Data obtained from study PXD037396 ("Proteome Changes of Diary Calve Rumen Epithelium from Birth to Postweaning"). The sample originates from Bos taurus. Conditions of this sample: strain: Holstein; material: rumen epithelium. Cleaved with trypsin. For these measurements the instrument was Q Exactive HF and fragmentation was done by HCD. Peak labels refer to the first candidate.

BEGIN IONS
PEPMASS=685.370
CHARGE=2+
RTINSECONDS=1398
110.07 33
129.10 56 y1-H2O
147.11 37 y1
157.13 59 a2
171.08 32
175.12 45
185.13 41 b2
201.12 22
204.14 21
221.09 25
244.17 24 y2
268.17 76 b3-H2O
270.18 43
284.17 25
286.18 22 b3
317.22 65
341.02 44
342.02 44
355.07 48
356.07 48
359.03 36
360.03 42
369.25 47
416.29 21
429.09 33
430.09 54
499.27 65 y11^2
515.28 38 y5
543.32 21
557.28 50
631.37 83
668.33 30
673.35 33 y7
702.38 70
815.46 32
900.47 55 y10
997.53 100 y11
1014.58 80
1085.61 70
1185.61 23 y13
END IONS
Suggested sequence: AITSPGGLSAPSSPK [99%]
Mods: none; Matched intensity: 35%; Species: Bos taurus; Residues the ladder does not order: A1-I2, G6-L8, S9-A10, P11-S13